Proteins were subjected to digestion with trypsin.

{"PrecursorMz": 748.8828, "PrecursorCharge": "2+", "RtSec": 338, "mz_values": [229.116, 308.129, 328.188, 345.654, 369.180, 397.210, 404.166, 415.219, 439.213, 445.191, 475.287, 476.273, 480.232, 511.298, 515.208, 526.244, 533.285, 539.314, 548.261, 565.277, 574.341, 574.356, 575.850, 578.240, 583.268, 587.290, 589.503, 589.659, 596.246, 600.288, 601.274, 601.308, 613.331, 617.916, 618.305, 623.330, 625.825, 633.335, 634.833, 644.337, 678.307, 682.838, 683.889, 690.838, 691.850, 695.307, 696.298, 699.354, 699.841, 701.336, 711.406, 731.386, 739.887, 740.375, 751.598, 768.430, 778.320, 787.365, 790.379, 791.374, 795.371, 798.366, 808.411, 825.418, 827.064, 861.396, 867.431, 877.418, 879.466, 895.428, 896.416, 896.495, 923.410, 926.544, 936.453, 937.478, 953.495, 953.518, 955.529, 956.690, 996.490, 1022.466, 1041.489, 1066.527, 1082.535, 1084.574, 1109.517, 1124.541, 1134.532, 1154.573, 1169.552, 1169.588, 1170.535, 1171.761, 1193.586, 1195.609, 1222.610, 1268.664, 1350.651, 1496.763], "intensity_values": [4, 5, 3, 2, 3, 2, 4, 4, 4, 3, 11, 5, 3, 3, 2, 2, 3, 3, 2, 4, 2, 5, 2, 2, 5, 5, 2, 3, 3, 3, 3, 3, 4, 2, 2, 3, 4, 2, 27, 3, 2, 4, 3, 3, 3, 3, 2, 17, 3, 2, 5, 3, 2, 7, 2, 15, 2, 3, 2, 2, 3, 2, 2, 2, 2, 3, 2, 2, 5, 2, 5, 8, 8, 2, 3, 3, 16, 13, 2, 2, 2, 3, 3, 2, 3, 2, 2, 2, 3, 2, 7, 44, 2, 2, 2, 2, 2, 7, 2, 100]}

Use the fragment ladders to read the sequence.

The precursor at m/z 748.8828, charge 2+, has a neutral mass of 1495.751 Da.

y-ion series, C-terminus onward, starting at 19.018 (water plus a proton):
y(n) 475.287: +456.269 = a gap (residues unknown)
y(n) 574.356: +99.069 = V
y(n) 711.406: +137.050 = H
y(n) 768.430: +57.024 = G
y(n) 896.495: +128.065 = Q
y(n) 953.518: +57.023 = G
y(n) 1169.588: +216.070 = possibly D + T, or E + S (order not shown)
y(n) 1268.664: +99.076 = V
Spacing between the final y ion and MH+: 228.09 = possibly D + L/I, or E + V, or M + P, or N + N (order not shown)

b series, read from the N-terminus, starting from a proton (1.007):
b2 229.116: +228.109 = possibly D + L/I, or E + V, or M + P (order not shown)
b3 328.188: +99.072 = V
b4 415.219: +87.031 = S
b6 601.274: +186.055 = possibly A + D, or E + G (order not shown)
b(n) 923.410: +322.136 = a gap (residues unknown)
b(n) 1109.517: +186.107 = possibly S + V (order not shown)
b(n) 1222.610: +113.093 = L/I
b(n) 1350.651: +128.041 = Q
MH+ minus water minus the last b ion: 128.10 = K

Joining the ladders at b 415.219 and y 953.518: 129.03 = E
Joining the ladders at b 1109.517 and y 475.287: 87.04 = S

Sequence with mass gaps: [228.109 Da]VSEGQGHVSLQK. L = Leu or Ile.

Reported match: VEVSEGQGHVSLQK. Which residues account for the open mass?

- VE: calculated 228.111, observed 228.109
Calculated mass 1495.763 Da; observed 1495.751 Da.

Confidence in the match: 99%
Assigned peaks:
m/z 1496.76: precursor
m/z 1169.59: y11
m/z 634.83: y12(2+)
m/z 699.35: y13(2+)
m/z 768.43: y7
m/z 953.52: y9
m/z 475.29: y4
m/z 896.50: y8
m/z 923.41: b9
m/z 740.38: precursor-NH3(2+)
m/z 1268.66: y12
m/z 711.41: y6
m/z 583.27: b6-H2O
m/z 879.47: y8-NH3
m/z 574.36: y5
m/z 415.22: b4
m/z 229.12: b2
m/z 625.83: y12-H2O(2+)
m/z 690.84: y13-NH3(2+)
m/z 328.19: b3
m/z 445.19: int. EVSE
m/z 601.27: b6
m/z 526.24: b5-H2O
m/z 739.89: precursor-H2O(2+)
m/z 1222.61: b12
m/z 1350.65: b13
m/z 1109.52: b11
m/z 397.21: b4-H2O
m/z 895.43: a9